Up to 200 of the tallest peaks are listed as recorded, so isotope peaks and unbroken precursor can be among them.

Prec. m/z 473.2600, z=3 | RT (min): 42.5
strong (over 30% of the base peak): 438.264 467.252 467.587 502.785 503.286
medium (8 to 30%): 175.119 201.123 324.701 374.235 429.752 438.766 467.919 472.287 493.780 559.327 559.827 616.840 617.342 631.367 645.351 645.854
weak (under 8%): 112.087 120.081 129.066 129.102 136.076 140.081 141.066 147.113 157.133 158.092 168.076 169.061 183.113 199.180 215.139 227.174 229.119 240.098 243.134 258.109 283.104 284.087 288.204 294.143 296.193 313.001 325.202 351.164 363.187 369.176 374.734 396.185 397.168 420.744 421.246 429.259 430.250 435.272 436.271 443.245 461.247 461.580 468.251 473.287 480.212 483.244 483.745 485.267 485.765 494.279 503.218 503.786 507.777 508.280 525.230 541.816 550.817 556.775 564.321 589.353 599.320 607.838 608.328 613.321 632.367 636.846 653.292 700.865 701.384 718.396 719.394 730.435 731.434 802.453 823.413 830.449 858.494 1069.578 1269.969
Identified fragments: 175.119 = y1; 288.204 = y2; 435.272 = y3; 296.193 = y4^2; 324.701 = y5^2; 374.235 = y6^2; 438.264 = y7^2; 502.785 = y8^2; 559.327 = y9^2; 616.840 = y10^2; 645.351 = y11^2; 631.367 = y5-NH3; 730.435 = y6-NH3; 858.494 = y7-NH3; 429.752 = y7-NH3^2; 493.780 = y8-H2O^2; 550.817 = y9-NH3^2; 607.838 = y10-H2O^2; 608.328 = y10-NH3^2; 168.076 = b2-H2O; 169.061 = b2-NH3; 283.104 = b3-H2O; 284.087 = b3-NH3; 396.185 = b4-H2O; 397.168 = b4-NH3; 525.230 = b5-H2O; 653.292 = b6-H2O; 483.244 = b9-H2O^2; 556.775 = b10-H2O^2; 613.321 = b11-H2O^2; 158.092 = a2; 467.252 = p-H2O^3; 201.123 = int. DL-CO; 215.139 = int. LE-CO; 229.119 = int. DL; 240.098 = int. EQ-H2O; 243.134 = int. LE; 258.109 = int. EQ; 112.087 = imm. R-NH3; 120.081 = imm. F; 325.202 = y5^2 13C; 374.734 = y6^2 13C; 430.250 = y7-NH3^2 13C; 436.271 = y3 13C; 438.766 = y7^2 13C; 467.587 = p-H2O^3 13C; 467.919 = p-H2O^3 13C2; 468.251 = p-H2O^3 13C3; 494.279 = y8-H2O^2 13C; 503.286 = y8^2 13C; 503.786 = y8^2 13C2; 559.827 = y9^2 13C; 617.342 = y10^2 13C; 632.367 = y5-NH3 13C; 645.854 = y11^2 13C; 731.434 = y6-NH3 13C
Peptide: QGDLEQVGRFIR (0.90)
Elemental formula: C61H100N20O19 | Explained intensity: 87% | From protein: Protein phosphatase 1 regulatory subunit 27 (PPP1R27, Q86WC6) | Location: 40-51 | Taxon: Homo sapiens | Measured neutral mass: 1416.758 Da

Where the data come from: The sample is from Homo sapiens. The sample was digested using trypsin. The experiment used HCD for fragmentation.